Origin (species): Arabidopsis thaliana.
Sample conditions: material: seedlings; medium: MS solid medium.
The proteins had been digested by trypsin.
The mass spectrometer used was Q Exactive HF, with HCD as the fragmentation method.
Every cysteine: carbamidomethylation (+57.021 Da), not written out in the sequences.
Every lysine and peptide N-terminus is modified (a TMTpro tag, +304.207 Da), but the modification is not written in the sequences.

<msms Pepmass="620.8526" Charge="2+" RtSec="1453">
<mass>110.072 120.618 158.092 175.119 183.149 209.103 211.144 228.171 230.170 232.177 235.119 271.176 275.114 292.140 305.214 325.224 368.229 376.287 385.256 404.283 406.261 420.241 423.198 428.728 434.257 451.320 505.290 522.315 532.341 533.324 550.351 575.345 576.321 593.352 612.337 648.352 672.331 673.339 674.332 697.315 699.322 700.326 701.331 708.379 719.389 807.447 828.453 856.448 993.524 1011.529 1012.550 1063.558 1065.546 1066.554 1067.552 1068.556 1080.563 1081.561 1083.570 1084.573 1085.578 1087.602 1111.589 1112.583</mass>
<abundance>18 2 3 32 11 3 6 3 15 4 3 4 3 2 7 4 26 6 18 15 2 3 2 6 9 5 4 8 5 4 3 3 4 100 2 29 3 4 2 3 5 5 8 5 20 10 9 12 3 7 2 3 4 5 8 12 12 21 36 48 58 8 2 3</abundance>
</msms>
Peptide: EVDAHPIR (low); alternatively EVDAHPLR (very low)
Explained peaks, taking the likeliest candidate: immonium H = 110.072, y1-NH3 = 158.092, y1 = 175.119, int(PI-CO) = 183.149, int(AH) = 209.103, int(PI) = 211.144, int(HP) = 235.119, y2-NH3 = 271.176, tag ion = 305.214, y3-NH3 = 368.229, y3 = 385.256, a1 = 406.261, int(VDAH) = 423.198, b5++ = 428.728, b1 = 434.257, y4-NH3 = 505.290, y4 = 522.315, b2 = 533.324, y5-NH3 = 576.321, y5 = 593.352, p-NH3++ = 612.337, b3 = 648.352, y6 = 708.379, b4 = 719.389, y7 = 807.447, a5 = 828.453, b5 = 856.448